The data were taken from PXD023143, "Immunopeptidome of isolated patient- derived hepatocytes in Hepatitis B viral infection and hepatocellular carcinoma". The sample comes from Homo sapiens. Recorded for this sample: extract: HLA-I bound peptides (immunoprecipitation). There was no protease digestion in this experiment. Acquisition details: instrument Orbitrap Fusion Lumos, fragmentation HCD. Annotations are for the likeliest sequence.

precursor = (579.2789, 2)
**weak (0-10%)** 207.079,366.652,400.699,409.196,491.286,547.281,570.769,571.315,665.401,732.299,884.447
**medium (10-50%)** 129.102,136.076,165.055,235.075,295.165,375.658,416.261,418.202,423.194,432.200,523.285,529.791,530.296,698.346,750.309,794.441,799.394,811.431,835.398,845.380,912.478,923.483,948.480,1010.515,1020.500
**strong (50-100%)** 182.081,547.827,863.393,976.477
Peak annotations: y(1) +Y = 182.081, y(2) +L = 295.165, y(5) +RTL = 665.401, y(6) +E = 794.441, y(7) +E = 923.483, y(8) +S = 1010.515, b(2) +M(+15.99)S = 235.075, b(6) = 750.309, b(6)++ = 375.658, b(7) +L = 863.393, b(7)++ = 432.200, b(8) +L = 976.477, y(4)-H2O = 491.286, b(6)-H2O = 732.299, b(6)-H2O++ = 366.652, b(7)-CH4SO = 799.394, b(7)-H2O = 845.380, b(7)-H2O++ = 423.194, b(8)-CH4SO = 912.478, a(2) = 207.079, a(7) = 835.398, a(8) = 948.480, parent-CH4SO++ = 547.281, parent-NH3++ = 570.769, immonium Y = 136.076
Possible peptides:
1) M(+15.99)SEERTLLY (confidence 0.99)
PTMs: oxidation on M1 | Chemical formula: C49H80N12O18S | Calculated monoisotopic mass: 1156.5434 Da | Backbone bonds with an ion: 7 of 8 | Precursor neutral mass: 1156.543 Da